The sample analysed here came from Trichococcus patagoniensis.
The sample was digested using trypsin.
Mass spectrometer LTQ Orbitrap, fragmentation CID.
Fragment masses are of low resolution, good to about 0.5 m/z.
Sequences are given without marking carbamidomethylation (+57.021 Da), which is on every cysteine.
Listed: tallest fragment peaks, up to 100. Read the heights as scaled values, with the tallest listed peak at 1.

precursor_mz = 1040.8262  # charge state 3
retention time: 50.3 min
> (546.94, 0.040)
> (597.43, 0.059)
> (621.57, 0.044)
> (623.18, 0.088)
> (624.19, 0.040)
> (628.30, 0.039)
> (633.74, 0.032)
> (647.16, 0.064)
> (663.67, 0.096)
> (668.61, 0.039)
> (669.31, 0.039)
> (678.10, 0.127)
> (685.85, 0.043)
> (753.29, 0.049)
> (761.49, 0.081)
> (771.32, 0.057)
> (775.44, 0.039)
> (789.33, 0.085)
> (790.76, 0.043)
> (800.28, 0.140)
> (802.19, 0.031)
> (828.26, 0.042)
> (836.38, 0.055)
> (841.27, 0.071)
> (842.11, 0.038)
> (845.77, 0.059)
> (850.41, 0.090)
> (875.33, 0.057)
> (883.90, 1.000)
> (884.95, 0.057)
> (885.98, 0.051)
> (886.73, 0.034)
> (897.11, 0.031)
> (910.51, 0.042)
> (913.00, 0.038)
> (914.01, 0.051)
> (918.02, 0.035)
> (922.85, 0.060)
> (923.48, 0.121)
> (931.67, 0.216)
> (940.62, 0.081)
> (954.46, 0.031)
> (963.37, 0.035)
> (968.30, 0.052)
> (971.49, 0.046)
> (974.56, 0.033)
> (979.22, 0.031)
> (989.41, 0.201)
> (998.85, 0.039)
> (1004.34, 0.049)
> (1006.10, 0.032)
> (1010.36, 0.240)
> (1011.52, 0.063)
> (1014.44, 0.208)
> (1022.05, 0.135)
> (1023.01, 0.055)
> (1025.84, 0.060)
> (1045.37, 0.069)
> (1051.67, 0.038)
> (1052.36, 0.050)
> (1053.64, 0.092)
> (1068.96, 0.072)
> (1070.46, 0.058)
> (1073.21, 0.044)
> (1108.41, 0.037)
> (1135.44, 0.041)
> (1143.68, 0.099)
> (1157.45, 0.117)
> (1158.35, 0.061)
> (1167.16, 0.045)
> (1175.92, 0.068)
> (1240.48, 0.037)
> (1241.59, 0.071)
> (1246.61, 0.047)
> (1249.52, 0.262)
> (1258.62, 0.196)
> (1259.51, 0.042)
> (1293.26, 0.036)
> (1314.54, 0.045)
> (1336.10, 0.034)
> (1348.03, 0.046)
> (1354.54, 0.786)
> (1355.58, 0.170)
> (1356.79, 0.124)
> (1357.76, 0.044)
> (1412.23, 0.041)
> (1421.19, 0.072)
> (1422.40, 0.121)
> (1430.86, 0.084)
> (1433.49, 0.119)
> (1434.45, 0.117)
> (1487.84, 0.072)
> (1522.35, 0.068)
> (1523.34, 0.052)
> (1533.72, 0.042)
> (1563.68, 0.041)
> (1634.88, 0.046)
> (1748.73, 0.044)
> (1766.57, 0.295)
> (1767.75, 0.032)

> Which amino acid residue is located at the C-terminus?
Lysine (K)

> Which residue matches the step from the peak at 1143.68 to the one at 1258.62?
Spacing 114.94 -> aspartate (D), residue mass 115.03.

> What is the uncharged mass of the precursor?
M = (m/z − 1.00728) × 3 = 3119.457 Da.

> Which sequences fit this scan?
AQGVHTTLDTCGLPFTYDEPFFSQFNK (0.99)

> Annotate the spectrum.
623.18: y(5)
1014.44: y(8)
1143.68: y(9)
1258.62: y(10)
1766.57: y(14)
883.90: y(14)++
940.62: y(15)++
1157.45: y(19)++
1314.54: y(22)++
923.48: b(9)
1354.54: b(13)
678.10: b(13)++
800.28: b(15)++
850.41: b(16)++
989.41: b(18)++
1249.52: b(22)++
1430.86: b(25)++
931.67: y(15)-H2O++ or b(17)++
624.19: y(5) M+1
1259.51: y(10) M+1
1355.58: b(13) M+1
1767.75: y(14) M+1